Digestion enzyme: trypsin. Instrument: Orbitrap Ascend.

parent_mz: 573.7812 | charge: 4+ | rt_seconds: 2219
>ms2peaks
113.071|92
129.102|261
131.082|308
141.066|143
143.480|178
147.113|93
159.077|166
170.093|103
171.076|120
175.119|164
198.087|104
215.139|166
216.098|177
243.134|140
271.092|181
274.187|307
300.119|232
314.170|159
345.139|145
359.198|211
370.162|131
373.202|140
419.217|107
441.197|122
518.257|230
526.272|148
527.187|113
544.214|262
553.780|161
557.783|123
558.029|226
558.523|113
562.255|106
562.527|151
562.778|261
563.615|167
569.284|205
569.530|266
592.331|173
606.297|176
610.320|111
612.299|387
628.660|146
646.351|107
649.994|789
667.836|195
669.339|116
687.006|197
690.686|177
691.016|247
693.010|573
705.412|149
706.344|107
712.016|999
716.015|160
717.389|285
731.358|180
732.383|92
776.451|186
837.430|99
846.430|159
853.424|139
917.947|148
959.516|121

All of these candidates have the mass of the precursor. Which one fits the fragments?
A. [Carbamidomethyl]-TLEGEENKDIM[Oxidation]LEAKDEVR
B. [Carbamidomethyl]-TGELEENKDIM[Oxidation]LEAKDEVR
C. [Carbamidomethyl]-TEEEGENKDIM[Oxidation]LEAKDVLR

Candidate B.

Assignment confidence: good
Peak annotations: y1 +R at 175.12, y2 +V at 274.19, y4 +DE at 518.26, y5 +K at 646.35, y6 +A at 717.39, y6^2+ at 359.20, y7 +E at 846.43, y8 +L at 959.52, y9^2+ +M[Oxidation] at 553.78, y10^2+ +I at 610.32, y11^2+ +D at 667.84, y13^3+ +NK at 526.27, y14^2+ +E at 853.42, y14^3+ at 569.28, y15^2+ +E at 917.95, y15^3+ at 612.30, y16^3+ +L at 649.99, y17^3+ +E at 693.01, y18^3+ +G at 712.02, b1 +[Carbamidomethyl]-T at 159.08, b2 +G at 216.10, b3 +E at 345.14, b2-18 at 198.09, a1 at 131.08, precursor-64^4+ at 557.78, precursor-17^4+ at 569.53, internal EL-28 at 215.14, internal EL at 243.13, internal LEA at 314.17, precursor-64^4+ M+1 at 558.03